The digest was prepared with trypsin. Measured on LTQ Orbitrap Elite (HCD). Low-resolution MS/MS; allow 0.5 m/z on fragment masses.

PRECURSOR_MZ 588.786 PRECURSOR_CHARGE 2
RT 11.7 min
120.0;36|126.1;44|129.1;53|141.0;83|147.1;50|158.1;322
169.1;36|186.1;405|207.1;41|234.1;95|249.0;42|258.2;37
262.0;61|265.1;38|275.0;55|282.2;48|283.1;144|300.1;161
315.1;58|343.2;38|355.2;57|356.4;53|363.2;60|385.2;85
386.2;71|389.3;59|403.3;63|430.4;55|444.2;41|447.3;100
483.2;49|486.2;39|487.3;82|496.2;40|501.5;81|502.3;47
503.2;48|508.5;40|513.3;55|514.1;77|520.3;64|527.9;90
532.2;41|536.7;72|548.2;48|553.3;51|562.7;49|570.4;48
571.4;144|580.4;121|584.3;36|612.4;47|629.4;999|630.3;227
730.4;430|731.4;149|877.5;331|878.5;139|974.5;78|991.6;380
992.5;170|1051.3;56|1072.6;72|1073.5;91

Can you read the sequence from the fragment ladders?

The precursor sits at m/z 588.786 with charge 2+, so the neutral mass is 1175.557 Da.

y series read C-terminus first; origin at water plus a proton (19.018):
y1 147.1: +128.1 = K/Q
y3 403.3: +256.2 = a gap consistent with K/Q + K/Q
y4 532.2: +128.9 = E
y5 629.4: +97.2 = P
y6 730.4: +101.0 = T
y7 877.5: +147.1 = F
y8 991.6: +114.1 = N
Intact peptide (MH+) less the final y ion: 185.0 = a gap (could be A + N, or G + K/Q, in either order)

b ladder, starting at 1.007 for a proton, read from the N-terminus:
b2 186.1: +185.1 = a gap (could be A + N, or G + K/Q, in either order)
b3 300.1: +114.0 = N
b4 447.3: +147.2 = F
b5 548.2: +100.9 = T

Partial sequence: <185.1>NFTPE<256.2>(K/Q).

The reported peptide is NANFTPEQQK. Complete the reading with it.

- NA: calculated 185.080, observed 185.1
- QQ: calculated 256.117, observed 256.2
Total: 1175.557 Da calculated, 1175.557 Da from the precursor.

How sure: almost certain, 99%
Interpreted peaks:
  147.1 y1
  403.3 y3
  532.2 y4
  629.4 y5
  730.4 y6
  877.5 y7
  991.6 y8
  186.1 b2
  300.1 b3
  447.3 b4
  548.2 b5
  258.2 y2-17
  385.2 y3-18
  612.4 y5-17
  974.5 y8-17
  487.3 y8-18^2
  169.1 b2-17
  282.2 b3-18
  283.1 b3-17
  158.1 a2
  520.3 a5
  630.3 y5 13C
  731.4 y6 13C
  878.5 y7 13C
  992.5 y8 13C